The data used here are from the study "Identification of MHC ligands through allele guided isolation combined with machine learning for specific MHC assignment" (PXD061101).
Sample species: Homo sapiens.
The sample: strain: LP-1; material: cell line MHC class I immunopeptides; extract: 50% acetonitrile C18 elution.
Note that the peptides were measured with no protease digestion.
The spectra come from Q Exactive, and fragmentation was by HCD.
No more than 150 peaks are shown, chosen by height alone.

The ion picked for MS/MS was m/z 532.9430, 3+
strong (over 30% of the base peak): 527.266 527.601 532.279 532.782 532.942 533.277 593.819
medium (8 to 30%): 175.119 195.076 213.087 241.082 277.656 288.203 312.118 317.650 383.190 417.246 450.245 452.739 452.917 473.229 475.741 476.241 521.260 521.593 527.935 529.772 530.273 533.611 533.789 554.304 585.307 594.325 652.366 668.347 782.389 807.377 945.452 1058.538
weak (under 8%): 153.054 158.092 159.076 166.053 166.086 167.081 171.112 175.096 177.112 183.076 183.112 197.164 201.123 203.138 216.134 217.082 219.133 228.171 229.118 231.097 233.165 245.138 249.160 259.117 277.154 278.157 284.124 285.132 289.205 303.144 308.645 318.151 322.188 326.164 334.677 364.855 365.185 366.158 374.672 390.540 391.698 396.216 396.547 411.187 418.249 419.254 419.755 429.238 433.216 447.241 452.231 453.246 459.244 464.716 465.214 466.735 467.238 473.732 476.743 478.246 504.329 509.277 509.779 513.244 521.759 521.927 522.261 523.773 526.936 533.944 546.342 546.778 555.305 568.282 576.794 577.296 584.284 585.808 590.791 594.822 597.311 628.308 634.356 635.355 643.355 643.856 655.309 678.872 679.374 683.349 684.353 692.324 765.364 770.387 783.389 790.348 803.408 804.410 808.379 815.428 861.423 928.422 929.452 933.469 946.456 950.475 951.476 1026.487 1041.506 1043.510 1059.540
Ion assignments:
175.119 y1 +R
288.203 y2 +I
417.246 y3 +E
554.304 y4 +H
277.656 y4²⁺
668.347 y5 +N
334.677 y5²⁺
782.389 y6 +N
391.698 y6²⁺
945.452 y7 +Y
473.229 y7²⁺
1058.538 y8 +L
529.772 y8²⁺
593.819 y9²⁺ +K
643.355 y10²⁺ +V
429.238 y10³⁺
678.872 y11²⁺ +A
452.917 y11³⁺
241.082 b2 +[-17.0265]-QE
312.118 b3 +A
411.187 b4 +V
652.366 b6 +KL
815.428 b7 +Y
1043.510 b9 +NN
590.791 b10²⁺ +H
655.309 b11²⁺ +E
158.092 y1-NH3
326.164 y5-NH3²⁺
765.364 y6-NH3
928.422 y7-NH3
464.716 y7-NH3²⁺
1041.506 y8-NH3
521.260 y8-NH3²⁺
585.307 y9-NH3²⁺
634.356 b6-H2O
1026.487 b9-NH3
213.087 a2
284.124 a3
383.190 a4
526.936 parent-H2O³⁺
527.266 parent-NH3³⁺
532.942 parent³⁺
171.112 AV internal
228.171 VK internal
249.160 LY-CO internal
277.154 LY internal
278.157 y4²⁺ M+1
289.205 y2 M+1
418.249 y3 M+1
465.214 y7-NH3²⁺ M+1
473.732 y7²⁺ M+1
521.759 y8-NH3²⁺ M+1
522.261 y8-NH3²⁺ M+2
527.601 parent-NH3³⁺ M+1
527.935 parent-NH3³⁺ M+2
530.273 y8²⁺ M+1
533.277 parent³⁺ M+1
533.611 parent³⁺ M+2
533.944 parent³⁺ M+3
555.305 y4 M+1
585.808 y9-NH3²⁺ M+1
594.325 y9²⁺ M+1
594.822 y9²⁺ M+2
635.355 b6-H2O M+1
643.856 y10²⁺ M+1
679.374 y11²⁺ M+1
783.389 y6 M+1
946.456 y7 M+1
1059.540 y8 M+1
ID: [-17.0265]-QEAVKLYNNHEIR
Probability: 99%
PTMs: cyclisation to pyroglutamate on the N-terminus; Calculated mass: 1595.8056 Da; Matched intensity: 60%; Bond coverage: 11 of 12; Source protein: Heterogeneous nuclear ribonucleoprotein Q (SYNCRIP, O60506); Residues: 217-229; Precursor neutral mass: 1595.807 Da; Order taken from the database: Q1-E2